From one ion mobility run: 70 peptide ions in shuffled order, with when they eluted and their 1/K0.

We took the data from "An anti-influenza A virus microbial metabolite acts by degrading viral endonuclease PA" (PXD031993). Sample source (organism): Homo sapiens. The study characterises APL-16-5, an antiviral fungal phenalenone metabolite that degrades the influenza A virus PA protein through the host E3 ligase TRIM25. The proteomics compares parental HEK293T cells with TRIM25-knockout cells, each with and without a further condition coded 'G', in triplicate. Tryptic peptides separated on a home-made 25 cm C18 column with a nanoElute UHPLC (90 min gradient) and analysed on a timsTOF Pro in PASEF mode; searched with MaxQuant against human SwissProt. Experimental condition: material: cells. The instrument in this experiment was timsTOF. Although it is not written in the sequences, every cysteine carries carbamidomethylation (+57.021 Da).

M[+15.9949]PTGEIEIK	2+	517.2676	21.9	0.856
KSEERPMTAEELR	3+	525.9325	10.8	0.837
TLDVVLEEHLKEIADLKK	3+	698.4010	64.0	0.966
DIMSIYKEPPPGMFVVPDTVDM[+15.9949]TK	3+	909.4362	77.1	0.997
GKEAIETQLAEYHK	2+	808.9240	21.7	1.097
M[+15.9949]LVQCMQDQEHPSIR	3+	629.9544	25.1	0.888
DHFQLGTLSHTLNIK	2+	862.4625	50.3	1.170
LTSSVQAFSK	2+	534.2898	22.9	0.865
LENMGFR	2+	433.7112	24.8	0.769
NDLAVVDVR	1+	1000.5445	33.7	1.315
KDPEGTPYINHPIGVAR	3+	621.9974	25.9	0.907
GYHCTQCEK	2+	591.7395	6.2	0.912
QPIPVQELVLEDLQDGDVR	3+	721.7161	80.7	0.966
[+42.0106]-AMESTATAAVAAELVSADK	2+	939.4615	81.7	1.271
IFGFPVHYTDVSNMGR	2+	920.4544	62.0	1.136
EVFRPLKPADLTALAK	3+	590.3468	52.0	0.814
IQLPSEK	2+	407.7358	21.1	0.788
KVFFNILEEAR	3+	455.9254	56.3	0.770
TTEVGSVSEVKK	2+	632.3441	9.4	0.960
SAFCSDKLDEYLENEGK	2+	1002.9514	47.3	1.163
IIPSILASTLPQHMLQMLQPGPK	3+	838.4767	87.2	1.074
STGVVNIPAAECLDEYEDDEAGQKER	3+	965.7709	53.5	1.036
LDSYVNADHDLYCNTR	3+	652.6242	30.9	0.855
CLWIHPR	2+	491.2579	26.9	0.850
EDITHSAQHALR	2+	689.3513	12.9	0.999
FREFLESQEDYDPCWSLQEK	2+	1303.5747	58.2	1.329
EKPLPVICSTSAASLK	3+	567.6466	37.1	0.828
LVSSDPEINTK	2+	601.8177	17.7	0.906
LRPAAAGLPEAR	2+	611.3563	19.5	0.948
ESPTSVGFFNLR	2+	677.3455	61.1	0.952
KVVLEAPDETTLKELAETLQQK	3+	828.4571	71.8	1.004
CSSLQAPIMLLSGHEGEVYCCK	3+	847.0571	63.9	1.040
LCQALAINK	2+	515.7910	24.4	0.867
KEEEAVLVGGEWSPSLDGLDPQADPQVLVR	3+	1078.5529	75.7	1.092
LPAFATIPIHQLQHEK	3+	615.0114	51.7	0.896
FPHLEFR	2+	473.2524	40.5	0.823
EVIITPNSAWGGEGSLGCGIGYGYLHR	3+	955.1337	69.3	1.036
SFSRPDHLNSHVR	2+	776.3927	8.9	1.037
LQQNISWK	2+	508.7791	26.2	0.866
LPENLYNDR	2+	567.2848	25.8	0.937
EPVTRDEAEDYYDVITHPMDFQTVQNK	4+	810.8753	64.8	1.006
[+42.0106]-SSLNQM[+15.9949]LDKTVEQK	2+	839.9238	37.6	1.149
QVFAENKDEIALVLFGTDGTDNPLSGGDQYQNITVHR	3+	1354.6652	78.4	1.333
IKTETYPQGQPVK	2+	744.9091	12.0	1.012
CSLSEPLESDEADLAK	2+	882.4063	42.6	1.103
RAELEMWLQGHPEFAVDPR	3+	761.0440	61.9	0.977
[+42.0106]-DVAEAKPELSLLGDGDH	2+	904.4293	45.9	1.111
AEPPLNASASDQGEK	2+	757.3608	14.7	1.006
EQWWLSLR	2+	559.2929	68.2	0.897
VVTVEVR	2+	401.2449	19.8	0.760
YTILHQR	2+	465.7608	12.6	0.843
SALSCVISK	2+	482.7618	27.3	0.823
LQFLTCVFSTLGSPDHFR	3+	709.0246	81.8	0.972
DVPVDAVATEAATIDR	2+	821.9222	56.1	1.134
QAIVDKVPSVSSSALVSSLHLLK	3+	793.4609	68.8	1.121
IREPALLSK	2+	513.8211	23.5	0.859
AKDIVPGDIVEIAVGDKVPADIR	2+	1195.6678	68.0	1.285
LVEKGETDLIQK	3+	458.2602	19.3	0.803
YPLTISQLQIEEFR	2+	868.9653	72.7	1.118
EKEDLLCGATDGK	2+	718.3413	18.9	0.992
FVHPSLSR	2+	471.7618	18.1	0.852
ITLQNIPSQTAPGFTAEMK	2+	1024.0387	58.1	1.217
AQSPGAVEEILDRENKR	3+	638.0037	34.2	0.895
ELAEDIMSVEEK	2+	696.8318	47.9	0.990
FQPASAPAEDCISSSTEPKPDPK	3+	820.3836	28.0	1.002
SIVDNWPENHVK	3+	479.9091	31.3	0.790
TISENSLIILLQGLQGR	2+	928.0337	88.0	1.157
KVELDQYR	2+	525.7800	14.4	0.875
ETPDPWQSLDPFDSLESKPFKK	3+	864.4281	72.4	0.965
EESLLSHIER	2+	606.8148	34.0	0.930